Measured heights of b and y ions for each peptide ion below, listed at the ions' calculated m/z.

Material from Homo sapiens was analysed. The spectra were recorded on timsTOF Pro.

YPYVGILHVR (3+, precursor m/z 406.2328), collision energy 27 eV
347.722   40 "y6++"
411.246   62 "y3"
527.314   70 "y9++"
637.414   20 "y5"
694.436   100 "y6"
793.504   36 "y7"
956.568   33 "y8"

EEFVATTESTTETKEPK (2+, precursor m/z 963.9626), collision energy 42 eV
244.166   93 "y2"
505.229   100 "b4"
576.266   71 "b5"
602.351   47 "y5"
677.314   59 "b6"
731.393   74 "y6"
832.441   47 "y7"
933.489   49 "y8"
1020.521   26 "y9"
1149.563   36 "y10"
1250.611   14 "y11"
1351.659   67 "y12"
1422.696   76 "y13"

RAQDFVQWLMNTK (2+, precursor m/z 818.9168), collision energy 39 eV
362.203   83 "y3"
471.231   100 "b4"
493.244   46 "y4"
606.328   93 "y5"
717.368   67 "b6"
845.426   98 "b7"
920.466   41 "y7"
1019.534   58 "y8"
1031.506   37 "b8"
1144.590   46 "b9"
1166.603   29 "y9"
1275.630   37 "b10"
1389.673   69 "b11"

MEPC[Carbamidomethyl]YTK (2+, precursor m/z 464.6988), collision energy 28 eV
261.090   91 "b2"
411.224   71 "y3"
571.254   93 "y4"
668.307   80 "y5"
797.350   100 "y6"

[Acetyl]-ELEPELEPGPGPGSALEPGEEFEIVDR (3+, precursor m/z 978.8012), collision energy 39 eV
778.409   66 "y6"
882.409   99 "b7"
907.452   55 "y7"
978.471   100 "y19++"
979.462   63 "b8"
1190.569   45 "y10"
1212.582   64 "y23++"

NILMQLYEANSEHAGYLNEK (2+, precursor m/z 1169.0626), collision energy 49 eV
503.282   77 "y4"
600.317   60 "b5"
666.346   92 "y5"
713.401   98 "b6"
794.404   73 "y7"
876.465   100 "b7"
1261.581   49 "y11"
1332.618   92 "y12"

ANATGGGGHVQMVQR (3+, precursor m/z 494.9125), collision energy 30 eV
303.178   18 "y2"
415.194   5 "b5"
477.751   2 "y8++"
533.286   10 "y4"
534.772   12 "y10++"
563.283   21 "y11++"
613.807   22 "y12++"
661.345   100 "y5"
760.413   37 "y6"
897.472   11 "y7"
1125.558   15 "y11"